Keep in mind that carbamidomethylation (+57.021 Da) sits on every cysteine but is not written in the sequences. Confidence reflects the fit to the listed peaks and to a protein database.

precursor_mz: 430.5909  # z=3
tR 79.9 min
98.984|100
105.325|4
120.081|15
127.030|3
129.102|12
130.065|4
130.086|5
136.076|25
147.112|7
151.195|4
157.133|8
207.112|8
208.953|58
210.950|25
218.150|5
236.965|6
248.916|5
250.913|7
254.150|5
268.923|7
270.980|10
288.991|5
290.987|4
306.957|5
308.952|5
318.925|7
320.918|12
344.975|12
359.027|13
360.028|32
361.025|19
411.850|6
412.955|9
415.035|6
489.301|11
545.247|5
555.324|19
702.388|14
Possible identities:
#1 IRAVDFVGTIAK | good, 90%
Molecular formula: C59H100N16O16
Bond coverage: 5 of 11
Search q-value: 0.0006
Taxon: Bacillus atrophaeus
Observed mass: 1288.751 Da
Residues whose order the peaks leave open: I1-D5, G8-I10
Matched peaks:
| m/z | ion |
|---|---|
| 555.324 | b5 |
| 120.081 | F immonium |
| 702.388 | b6 |
| 129.102 | y1-H2O |
| 489.301 | y5 |
| 147.112 | y1 |
| 218.150 | y2 |
| 130.086 | y1-NH3 |

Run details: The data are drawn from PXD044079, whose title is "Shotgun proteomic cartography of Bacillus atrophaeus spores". Sample: Bacillus atrophaeus ATCC 9372. Conditions of this sample: strain: ATCC 9372; material: spores; extract: SDS-PAGE single band, trypsin digest. Digestion enzyme: trypsin. The mass spectrometer was Q Exactive HF.